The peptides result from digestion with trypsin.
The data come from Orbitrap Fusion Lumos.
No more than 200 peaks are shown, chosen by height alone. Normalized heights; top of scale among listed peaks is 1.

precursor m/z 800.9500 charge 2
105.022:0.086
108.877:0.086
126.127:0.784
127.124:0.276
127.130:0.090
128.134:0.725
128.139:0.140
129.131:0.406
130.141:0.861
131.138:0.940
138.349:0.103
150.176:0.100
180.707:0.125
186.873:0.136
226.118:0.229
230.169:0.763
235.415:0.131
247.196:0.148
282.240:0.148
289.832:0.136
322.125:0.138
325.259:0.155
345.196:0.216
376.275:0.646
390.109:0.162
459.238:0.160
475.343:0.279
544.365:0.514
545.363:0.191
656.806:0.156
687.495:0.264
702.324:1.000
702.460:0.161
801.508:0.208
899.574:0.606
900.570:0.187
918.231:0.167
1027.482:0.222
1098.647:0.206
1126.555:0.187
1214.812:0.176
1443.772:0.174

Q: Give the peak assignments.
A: [(376.275, "y1 +K(tmt)"), (475.343, "y2 +V"), (687.495, "y4 +LV"), (899.574, "y6 +PD"), (345.196, "b1 +(tmt)-D"), (459.238, "b2 +N"), (702.324, "b5 +AGD"), (1027.482, "b8 +PDL"), (1126.555, "b9 +V"), (230.169, "intact tag"), (126.127, "reporter"), (127.124, "reporter"), (127.130, "reporter"), (128.134, "reporter"), (128.139, "reporter"), (129.131, "reporter"), (130.141, "reporter"), (131.138, "reporter"), (900.570, "y6 isotope")]

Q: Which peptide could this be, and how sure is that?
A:
1. (tmt)-DNAGDPDLVVK(tmt) | secure